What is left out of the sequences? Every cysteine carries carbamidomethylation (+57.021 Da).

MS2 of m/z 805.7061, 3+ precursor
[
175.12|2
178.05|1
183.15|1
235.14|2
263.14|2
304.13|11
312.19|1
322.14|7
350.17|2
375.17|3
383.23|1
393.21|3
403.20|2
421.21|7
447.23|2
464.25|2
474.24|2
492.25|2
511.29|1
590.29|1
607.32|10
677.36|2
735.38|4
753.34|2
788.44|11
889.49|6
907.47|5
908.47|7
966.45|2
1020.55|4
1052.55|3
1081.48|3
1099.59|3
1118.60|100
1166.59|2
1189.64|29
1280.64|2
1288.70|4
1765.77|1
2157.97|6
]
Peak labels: 175.12 [y1+] | 677.36 [y5+] | 966.45 [y8+] | 1081.48 [y9+] | 2157.97 [y20+]
Proposed sequence: ASVPGEDAHSNGLVDSSDYPIER
ID confidence: tentative, 60%
Observed mass: 2414.096 Da

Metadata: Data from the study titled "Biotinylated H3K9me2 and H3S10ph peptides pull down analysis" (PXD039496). The sample analysed here came from Mus musculus. Experimental condition: strain: EGFP-SSC cell line; material: spermatogonial stem cell lysate; treatment: H3K9me2 peptide bait; time: 48 h differentiation co-culture; extract: biotin-streptavidin peptide pull-down, on-bead digest. Proteolytic enzyme: trypsin. What were the spectra measured on? Orbitrap Fusion Lumos. Fragment m/z values are singly charged equivalents where a charge could be assigned, and as recorded otherwise.